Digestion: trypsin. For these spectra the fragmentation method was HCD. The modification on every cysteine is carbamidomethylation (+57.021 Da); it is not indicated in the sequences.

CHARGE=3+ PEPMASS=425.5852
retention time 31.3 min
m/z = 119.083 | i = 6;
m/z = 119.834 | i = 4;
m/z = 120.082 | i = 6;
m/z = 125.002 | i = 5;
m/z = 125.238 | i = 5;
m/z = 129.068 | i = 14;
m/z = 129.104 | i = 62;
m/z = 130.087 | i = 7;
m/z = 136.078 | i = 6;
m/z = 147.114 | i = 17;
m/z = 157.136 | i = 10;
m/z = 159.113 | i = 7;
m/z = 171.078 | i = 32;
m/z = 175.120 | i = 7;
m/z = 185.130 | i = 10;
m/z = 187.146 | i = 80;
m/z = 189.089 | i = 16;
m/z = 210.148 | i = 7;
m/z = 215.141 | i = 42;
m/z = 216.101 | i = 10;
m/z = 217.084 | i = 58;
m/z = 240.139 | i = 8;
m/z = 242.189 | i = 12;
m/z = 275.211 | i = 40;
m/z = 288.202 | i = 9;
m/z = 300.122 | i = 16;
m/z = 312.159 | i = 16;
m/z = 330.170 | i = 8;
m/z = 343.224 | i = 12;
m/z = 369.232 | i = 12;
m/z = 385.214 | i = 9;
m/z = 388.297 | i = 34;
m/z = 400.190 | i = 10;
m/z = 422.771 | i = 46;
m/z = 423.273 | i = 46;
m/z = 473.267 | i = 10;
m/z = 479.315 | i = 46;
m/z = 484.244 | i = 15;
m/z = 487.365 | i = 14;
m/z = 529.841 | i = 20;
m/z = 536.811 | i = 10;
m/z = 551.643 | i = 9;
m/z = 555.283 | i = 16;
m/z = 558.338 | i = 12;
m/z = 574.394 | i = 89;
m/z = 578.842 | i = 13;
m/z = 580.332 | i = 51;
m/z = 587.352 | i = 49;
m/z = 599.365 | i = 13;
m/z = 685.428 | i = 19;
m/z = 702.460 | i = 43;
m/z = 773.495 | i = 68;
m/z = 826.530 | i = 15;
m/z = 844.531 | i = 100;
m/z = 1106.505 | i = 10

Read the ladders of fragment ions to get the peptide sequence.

Precursor record: m/z 425.5852 | charge 3+ | neutral mass 1273.734 Da.

y ions in order from the C-terminus, measured from water plus a proton (19.018):
y1 147.114: +128.096 = K
y2 275.211: +128.097 = K
y3 388.297: +113.086 = L/I
y4 487.365: +99.068 = V
y5 574.394: +87.029 = S
y6 702.460: +128.066 = Q
y7 773.495: +71.035 = A
y8 844.531: +71.036 = A
Beyond the last y ion, up to the whole peptide (MH+): 430.21 = residues left unassigned

The steps fix [gap 430.21]AAQSVLKK, where a mass stands for residues that they leave open. I and L are not distinguished.

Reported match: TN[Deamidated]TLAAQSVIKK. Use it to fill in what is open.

430.21 Da is TN[Deamidated]TL, whose residues add up to 430.206.
Whole peptide: calculated 1273.724 Da, measured 1273.734.

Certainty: secure, 99%
Peak annotations:
- y8, 844.53
- y5, 574.39
- TL-CO internal, 187.15
- y7, 773.50
- y1-H2O, 129.10
- b2, 217.08
- y11²⁺, 587.35
- y8²⁺+i, 423.27
- y8²⁺, 422.77
- y9²⁺, 479.32
- y6, 702.46
- TL internal, 215.14
- y2, 275.21
- y3, 388.30
- y10²⁺, 529.84
- y6-NH3, 685.43
- y1, 147.11
- b3-H2O, 300.12
- b6-H2O, 555.28
- a2, 189.09
- N[Deamidated]TL-H2O internal, 312.16
- y8-H2O, 826.53
- b5-H2O, 484.24
- y4, 487.37
- y11-NH3²⁺, 578.84
- IK internal, 242.19
- y6-NH3²⁺, 343.22
- LA internal, 185.13
- QS internal, 216.10
- LA-CO internal, 157.14
- N[Deamidated]TL internal, 330.17
- y1-NH3, 130.09